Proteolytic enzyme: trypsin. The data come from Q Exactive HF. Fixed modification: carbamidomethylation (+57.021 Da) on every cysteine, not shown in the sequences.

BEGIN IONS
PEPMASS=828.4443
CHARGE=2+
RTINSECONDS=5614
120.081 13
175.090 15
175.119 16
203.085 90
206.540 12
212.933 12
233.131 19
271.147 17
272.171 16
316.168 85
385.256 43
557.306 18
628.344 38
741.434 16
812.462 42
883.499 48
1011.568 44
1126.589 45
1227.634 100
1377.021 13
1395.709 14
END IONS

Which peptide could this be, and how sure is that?
AMLLTDGAAAIAGDLPR, secure

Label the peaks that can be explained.
175.119 y1 +R | 272.171 y2 +P | 385.256 y3 +L | 557.306 y5 +GD | 628.344 y6 +A | 741.434 y7 +I | 812.462 y8 +A | 883.499 y9 +A | 1011.568 y11 +GA | 1126.589 y12 +D | 1227.634 y13 +T | 203.085 b2 +AM | 316.168 b3 +L | 175.090 a2